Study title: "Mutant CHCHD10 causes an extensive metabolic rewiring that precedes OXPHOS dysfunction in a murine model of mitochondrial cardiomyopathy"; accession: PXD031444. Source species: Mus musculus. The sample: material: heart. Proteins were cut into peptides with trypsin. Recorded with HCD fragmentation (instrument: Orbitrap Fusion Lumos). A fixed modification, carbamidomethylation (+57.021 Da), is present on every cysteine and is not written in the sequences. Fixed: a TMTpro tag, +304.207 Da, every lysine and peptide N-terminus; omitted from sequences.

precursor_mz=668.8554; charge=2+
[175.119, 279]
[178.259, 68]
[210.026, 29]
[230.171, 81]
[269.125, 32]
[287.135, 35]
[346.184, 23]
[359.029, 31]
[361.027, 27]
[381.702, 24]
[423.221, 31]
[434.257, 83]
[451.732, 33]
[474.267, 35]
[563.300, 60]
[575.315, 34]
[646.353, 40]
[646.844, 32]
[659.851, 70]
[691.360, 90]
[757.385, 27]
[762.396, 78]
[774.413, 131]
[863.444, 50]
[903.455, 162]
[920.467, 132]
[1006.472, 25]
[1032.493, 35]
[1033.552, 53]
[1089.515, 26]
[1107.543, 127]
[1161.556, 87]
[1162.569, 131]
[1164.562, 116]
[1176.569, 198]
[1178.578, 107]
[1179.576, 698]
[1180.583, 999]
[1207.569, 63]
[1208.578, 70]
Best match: EEQATGLER (confidence 99%)
PTMs: only the fixed ones
Elemental formula: C49[13C]7H94N14[15N]2O21
Theoretical neutral mass: 1335.6955 Da
Share of listed intensity explained: 31%
Bond coverage: 8 of 8
Neutral mass: 1335.696 Da
Specificity: one end was not made by the enzyme
Order taken from the database: none
Peak labels: 175.119 = y1, 287.135 = y2-NH3, 434.257 = b1, 474.267 = y4, 563.300 = b2, 575.315 = y5, 646.353 = y6, 659.851 = parent-H2O^2+, 691.360 = b3, 757.385 = y7-NH3, 762.396 = b4, 774.413 = y7, 863.444 = b5, 903.455 = y8, 920.467 = b6, 1033.552 = b7